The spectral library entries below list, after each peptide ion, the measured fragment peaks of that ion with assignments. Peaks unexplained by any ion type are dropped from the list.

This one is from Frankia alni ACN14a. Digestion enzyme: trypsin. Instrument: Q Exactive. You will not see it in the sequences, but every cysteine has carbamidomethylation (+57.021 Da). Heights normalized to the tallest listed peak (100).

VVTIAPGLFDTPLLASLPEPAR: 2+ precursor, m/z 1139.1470
171.149 [8] "a2"
175.119 [6] "y1"
187.144 [11] "internal TI-CO"
199.144 [15] "b2"
215.139 [12] "internal TI"
268.166 [14] "internal PGL"
282.181 [30] "b3-H2O"
286.176 [17] "internal TIA"
300.192 [30] "b3"
343.208 [13] "y3"
395.266 [22] "b4-H2O"
413.281 [7] "b4"
415.234 [5] "internal PGLF"
466.302 [11] "b5-H2O"
484.313 [6] "b5"
530.261 [14] "internal PGLFD"
569.304 [27] "y5"
631.309 [6] "internal PGLFDT"
682.389 [7] "y6"
769.421 [12] "y7"
840.459 [17] "y8"
897.495 [14] "y17^2"
953.545 [6] "y9"
1163.680 [47] "y11"
1264.728 [36] "y12"
1379.754 [21] "y13"
1526.825 [27] "y14"
1639.907 [5] "y15"
1696.930 [11] "y16"
1793.991 [100] "y17"
1865.036 [13] "y18"
P(correct): 99%

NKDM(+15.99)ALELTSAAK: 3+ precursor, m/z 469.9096
102.055 [21] "imm E"
129.102 [67] "y1-H2O"
130.086 [13] "y1-NH3"
147.113 [29] "y1"
218.150 [34] "y2"
253.108 [17] "b4^2"
289.188 [23] "y3"
334.106 [25] "internal DM(+15.99)A"
376.218 [43] "y4"
477.268 [73] "y5"
505.208 [22] "b4"
512.246 [22] "b5-CH4SO"
576.244 [100] "b5"
590.351 [64] "y6"
689.324 [14] "b6"
719.394 [74] "y7"
818.370 [15] "b7"
P(correct): 99%

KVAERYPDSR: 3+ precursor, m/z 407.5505
101.107 [2] "a1"
112.087 [4] "imm R-NH3"
136.075 [2] "imm Y"
143.118 [2] "internal VA-CO"
158.092 [2] "y1-NH3"
171.113 [2] "internal VA"
175.119 [9] "y1"
211.144 [1] "b2-NH3"
244.139 [2] "y2-H2O"
245.125 [4] "y2-NH3"
262.151 [100] "y2"
357.187 [2] "internal AER"
397.200 [5] "y6^2"
401.875 [8] "precursor-NH3^3"
456.258 [2] "internal VAER"
461.725 [2] "y7^2"
471.737 [2] "b8-NH3^2"
474.228 [5] "y4"
480.253 [2] "b8^2"
497.241 [43] "y8^2"
532.254 [2] "internal RYPD"
546.776 [44] "y9^2"
637.294 [4] "y5"
P(correct): 99%